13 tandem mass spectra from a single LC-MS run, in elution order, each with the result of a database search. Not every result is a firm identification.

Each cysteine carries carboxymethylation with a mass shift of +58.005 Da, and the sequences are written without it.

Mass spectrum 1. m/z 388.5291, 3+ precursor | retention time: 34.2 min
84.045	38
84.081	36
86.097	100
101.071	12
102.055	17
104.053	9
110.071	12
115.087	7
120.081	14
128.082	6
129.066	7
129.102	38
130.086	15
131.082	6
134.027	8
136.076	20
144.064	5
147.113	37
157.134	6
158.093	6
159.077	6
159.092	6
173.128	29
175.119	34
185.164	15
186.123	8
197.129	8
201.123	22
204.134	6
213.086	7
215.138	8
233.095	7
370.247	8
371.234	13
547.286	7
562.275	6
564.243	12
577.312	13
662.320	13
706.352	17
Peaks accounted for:
147.113 → y1
577.312 → y4
706.352 → y5
129.102 → y1-H2O
130.086 → y1-NH3
101.071 → a1
84.045 → immonium E-H2O
84.081 → immonium K-NH3
86.097 → immonium L/I
102.055 → immonium E
Best match: QETVECLRK (strong, 90%)

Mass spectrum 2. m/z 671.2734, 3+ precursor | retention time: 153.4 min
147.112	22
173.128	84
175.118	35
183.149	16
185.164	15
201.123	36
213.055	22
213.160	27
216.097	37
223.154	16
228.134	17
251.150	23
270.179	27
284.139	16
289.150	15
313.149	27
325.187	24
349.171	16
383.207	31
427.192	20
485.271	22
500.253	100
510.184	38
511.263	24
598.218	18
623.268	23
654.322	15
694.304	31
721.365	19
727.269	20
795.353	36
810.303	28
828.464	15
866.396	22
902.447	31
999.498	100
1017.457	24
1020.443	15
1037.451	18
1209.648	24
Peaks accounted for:
147.112 → y1
349.171 → y3
510.184 → y4
623.268 → y5
694.304 → y6
795.353 → y7
866.396 → y8
1037.451 → y10
251.150 → b2
727.269 → b6
810.303 → b7-H2O
223.154 → a2
Best match: HLDACETM(+15.99)GNATAICSDK (very strong, 99%)

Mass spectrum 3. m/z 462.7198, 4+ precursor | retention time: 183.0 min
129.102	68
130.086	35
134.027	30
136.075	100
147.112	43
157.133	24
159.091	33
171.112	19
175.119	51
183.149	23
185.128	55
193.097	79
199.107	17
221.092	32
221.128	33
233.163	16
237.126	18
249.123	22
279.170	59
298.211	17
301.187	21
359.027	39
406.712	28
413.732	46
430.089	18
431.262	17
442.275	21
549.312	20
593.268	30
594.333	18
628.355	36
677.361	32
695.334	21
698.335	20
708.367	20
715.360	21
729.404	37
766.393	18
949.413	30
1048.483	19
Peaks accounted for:
147.112 → y1
431.262 → y4
594.333 → y5
949.413 → y8
1048.483 → y9
593.268 → y10^2+
698.335 → y12^2+
129.102 → y1-H2O
130.086 → y1-NH3
136.075 → immonium Y
Best match: MGYTPLHVGCHYGNIK (strong, 90%)

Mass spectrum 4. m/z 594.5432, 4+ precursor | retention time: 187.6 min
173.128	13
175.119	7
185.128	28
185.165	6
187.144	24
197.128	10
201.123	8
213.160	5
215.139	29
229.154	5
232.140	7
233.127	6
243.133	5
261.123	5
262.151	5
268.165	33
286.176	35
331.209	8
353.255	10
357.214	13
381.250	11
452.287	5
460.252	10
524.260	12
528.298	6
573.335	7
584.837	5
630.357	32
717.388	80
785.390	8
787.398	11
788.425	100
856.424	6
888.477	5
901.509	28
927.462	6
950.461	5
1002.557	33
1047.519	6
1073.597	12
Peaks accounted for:
175.119 → y1
262.151 → y2
785.390 → y7
856.424 → y8
927.462 → y9
243.133 → b2
215.139 → a2
Best match: ELSIEVQDKDYQAASGHLESR (strong, 90%)
Further peaks fit a co-eluting peptide: IATLASGLEVGR (2+, m/z 593.84): b2 185.128, y2 232.140, b3 286.176, y3 331.209, y4 460.252, y5 573.335, y6 630.357, y7 717.388, y8 788.425, y9 901.509, y10 1002.557, y11 1073.597

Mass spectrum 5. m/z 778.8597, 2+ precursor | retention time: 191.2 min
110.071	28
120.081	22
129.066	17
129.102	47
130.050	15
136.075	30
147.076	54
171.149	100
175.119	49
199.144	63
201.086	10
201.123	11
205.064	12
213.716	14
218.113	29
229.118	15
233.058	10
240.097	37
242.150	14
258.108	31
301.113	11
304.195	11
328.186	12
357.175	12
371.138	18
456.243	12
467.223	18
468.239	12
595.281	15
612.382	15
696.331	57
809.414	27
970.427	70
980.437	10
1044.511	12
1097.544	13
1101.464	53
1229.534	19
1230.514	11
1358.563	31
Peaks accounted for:
175.119 → y1
467.223 → y3
595.281 → y4
696.331 → y5
809.414 → y6
970.427 → y7
1101.464 → y8
1229.534 → y9
1358.563 → y10
199.144 → b2
328.186 → b3
456.243 → b4
171.149 → a2
201.123 → int VE-CO
229.118 → int VE
240.097 → int EQ-H2O
258.108 → int EQ
357.175 → int VEQ
136.075 → immonium Y
Best match: VVEQMCITQYER (very strong, 99%)

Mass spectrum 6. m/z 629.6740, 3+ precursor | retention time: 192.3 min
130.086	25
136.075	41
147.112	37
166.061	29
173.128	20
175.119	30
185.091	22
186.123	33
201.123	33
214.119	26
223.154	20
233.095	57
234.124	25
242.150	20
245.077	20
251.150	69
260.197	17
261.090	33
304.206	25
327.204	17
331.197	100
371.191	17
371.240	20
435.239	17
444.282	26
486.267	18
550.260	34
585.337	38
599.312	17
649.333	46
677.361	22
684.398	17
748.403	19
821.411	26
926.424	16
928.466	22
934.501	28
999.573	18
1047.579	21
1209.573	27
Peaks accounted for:
147.112 → y1
260.197 → y2
926.424 → y7
1209.573 → y10
251.150 → b2
130.086 → y1-NH3
223.154 → a2
136.075 → immonium Y
Best match: LHSLVKPSVDYVCQLK (strong, 90%)

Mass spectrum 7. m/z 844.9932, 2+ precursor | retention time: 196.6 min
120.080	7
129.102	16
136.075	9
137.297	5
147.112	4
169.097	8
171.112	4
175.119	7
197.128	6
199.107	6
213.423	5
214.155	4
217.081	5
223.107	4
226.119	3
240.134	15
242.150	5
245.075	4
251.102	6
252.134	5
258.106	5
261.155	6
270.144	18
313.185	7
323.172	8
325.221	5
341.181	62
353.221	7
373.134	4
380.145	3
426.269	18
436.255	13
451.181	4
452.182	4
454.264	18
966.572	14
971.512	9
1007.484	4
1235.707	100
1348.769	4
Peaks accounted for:
175.119 → y1
966.572 → y9
1235.707 → y12
199.107 → b2
270.144 → b3
341.181 → b4
454.264 → b5
252.134 → b3-H2O
323.172 → b4-H2O
436.255 → b5-H2O
171.112 → a2
242.150 → a3
313.185 → a4
426.269 → a5
169.097 → int PA
197.128 → int PV
226.119 → int QP
240.134 → int PAA
Best match: TPAAIPATPVAVSQPLR (strong, 90%)

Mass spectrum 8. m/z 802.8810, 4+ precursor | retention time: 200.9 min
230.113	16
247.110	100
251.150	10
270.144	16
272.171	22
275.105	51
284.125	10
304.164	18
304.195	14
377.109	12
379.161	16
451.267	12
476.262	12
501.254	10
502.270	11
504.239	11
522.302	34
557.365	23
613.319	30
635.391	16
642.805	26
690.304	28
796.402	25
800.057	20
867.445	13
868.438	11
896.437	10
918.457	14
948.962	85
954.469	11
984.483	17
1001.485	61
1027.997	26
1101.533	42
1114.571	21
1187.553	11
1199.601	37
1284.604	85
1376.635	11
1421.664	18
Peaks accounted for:
304.164 → y2
504.239 → y4
690.304 → y6
1001.485 → y9
1187.553 → y11
1284.604 → y12
642.805 → y12^2+
1421.664 → y13
948.962 → y18^2+
984.483 → y19^2+
1027.997 → y20^2+
1101.533 → y21^2+
1199.601 → y23^2+
800.057 → y23^3+
275.105 → b2
247.110 → a2
251.150 → int LH
284.125 → int PGE
377.109 → int CSQ
379.161 → int SQY
476.262 → int PGHAL
613.319 → int PGHALH
Best match: LCSQYGTPVFSAPGHALHPGEPTLGEAEER (strong, 90%)
Further peaks fit a co-eluting peptide: NSKPVHTTILNPHIHLM(+15.99)GDESACIAYIR (4+, m/z 801.90): y3 451.267, y4 522.302, y5 635.391, y6 796.402, y8 954.469

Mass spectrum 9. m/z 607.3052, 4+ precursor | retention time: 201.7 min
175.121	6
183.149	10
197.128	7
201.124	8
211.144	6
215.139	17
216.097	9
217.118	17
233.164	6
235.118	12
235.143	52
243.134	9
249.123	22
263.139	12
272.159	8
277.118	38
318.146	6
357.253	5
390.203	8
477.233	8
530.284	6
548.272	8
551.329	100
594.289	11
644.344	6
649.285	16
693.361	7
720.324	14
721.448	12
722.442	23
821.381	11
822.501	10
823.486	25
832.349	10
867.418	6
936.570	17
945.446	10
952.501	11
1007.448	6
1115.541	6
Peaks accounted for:
594.289 → y5
263.139 → b2
693.361 → b6
867.418 → b14^2+
235.143 → a2
Best match: YVYGPLPHTFDKEWVAM(+15.99)QTK (weak, 60%)

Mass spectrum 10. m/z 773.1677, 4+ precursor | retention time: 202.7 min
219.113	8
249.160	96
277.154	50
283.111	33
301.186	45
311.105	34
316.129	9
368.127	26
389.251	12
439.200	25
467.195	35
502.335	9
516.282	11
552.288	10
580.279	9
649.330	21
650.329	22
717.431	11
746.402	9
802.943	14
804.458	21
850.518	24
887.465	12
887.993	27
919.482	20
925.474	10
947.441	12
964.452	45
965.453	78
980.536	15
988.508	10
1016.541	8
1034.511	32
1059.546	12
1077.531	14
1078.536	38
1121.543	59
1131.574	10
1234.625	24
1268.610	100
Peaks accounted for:
850.518 → y8
746.402 → y14^2+
802.943 → y15^2+
887.993 → y17^2+
980.536 → y19^2+
887.465 → b7
988.508 → b8
1059.546 → b9
649.330 → b12-H2O^2+
Best match: KPQYEQLTAAGQGILSRPGEDPSLHGIVK (strong, 90%)

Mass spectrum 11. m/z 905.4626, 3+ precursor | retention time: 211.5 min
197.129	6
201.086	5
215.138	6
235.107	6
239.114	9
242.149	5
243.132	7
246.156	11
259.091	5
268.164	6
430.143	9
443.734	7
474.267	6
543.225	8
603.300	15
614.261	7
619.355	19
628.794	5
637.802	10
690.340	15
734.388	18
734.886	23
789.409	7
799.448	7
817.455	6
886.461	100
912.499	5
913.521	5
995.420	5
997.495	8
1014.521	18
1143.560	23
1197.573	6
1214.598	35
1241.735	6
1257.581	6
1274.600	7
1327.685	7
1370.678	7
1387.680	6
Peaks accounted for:
246.156 → y2
474.267 → y4
690.340 → y6
789.409 → y7
886.461 → y8
443.734 → y8^2+
1014.521 → y9
1143.560 → y10
1214.598 → y11
1327.685 → y12
1274.600 → b11
637.802 → b11^2+
1387.680 → b12
997.495 → y9-NH3
1197.573 → y11-NH3
1257.581 → b11-NH3
628.794 → b11-H2O^2+
197.129 → int PV
201.086 → int AE
Best match: QKEVNENFGIDLIAEQPVSEVEAR (strong, 90%)

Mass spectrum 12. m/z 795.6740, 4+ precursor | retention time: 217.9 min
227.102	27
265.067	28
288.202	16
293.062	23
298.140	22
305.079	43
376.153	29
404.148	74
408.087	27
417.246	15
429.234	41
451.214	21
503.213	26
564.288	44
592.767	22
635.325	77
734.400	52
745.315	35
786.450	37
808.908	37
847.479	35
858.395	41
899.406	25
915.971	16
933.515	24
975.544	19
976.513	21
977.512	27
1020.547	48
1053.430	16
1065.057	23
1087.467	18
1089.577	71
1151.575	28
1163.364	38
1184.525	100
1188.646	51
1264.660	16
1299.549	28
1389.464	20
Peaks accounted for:
808.908 → y13^2+
915.971 → y15^2+
1065.057 → y19^2+
1020.547 → b21-H2O^2+
Best match: ISGDAPLQGVLGGALTIPCHVHYLRPPPSR (weak, 60%)

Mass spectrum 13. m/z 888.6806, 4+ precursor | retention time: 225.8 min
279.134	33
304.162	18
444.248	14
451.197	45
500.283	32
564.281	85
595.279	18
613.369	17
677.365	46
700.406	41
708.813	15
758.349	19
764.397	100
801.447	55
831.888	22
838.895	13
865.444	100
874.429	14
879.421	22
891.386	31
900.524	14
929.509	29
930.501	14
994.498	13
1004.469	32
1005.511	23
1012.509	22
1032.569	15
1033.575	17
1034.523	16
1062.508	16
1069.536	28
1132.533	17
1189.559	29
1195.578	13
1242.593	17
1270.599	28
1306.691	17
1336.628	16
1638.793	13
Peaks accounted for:
304.162 → y2
451.197 → y3
564.281 → y4
677.365 → y5
764.397 → y6
865.444 → y7
1012.509 → y8
1069.536 → y9
444.248 → b4
891.386 → b8
1004.469 → b9
1132.533 → b10
1189.559 → b11
595.279 → b11^2+
1336.628 → b12
1062.508 → b19^2+
1270.599 → b25^2+
500.283 → y4-CH4SO
613.369 → y5-CH4SO
801.447 → y7-CH4SO
994.498 → y8-H2O
1195.578 → y11-H2O
Best match: KLSDQCTGLQGFLVFHSFGGGTGSGFTSLLM(+15.99)ER (strong, 90%)

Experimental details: Species in the dataset: Callithrix jacchus and Mus musculus. Sample details: health: normal; time: adult; extract: postsynaptic density fraction. Enzyme: trypsin. Which instrument and fragmentation? Q Exactive HF-X and HCD.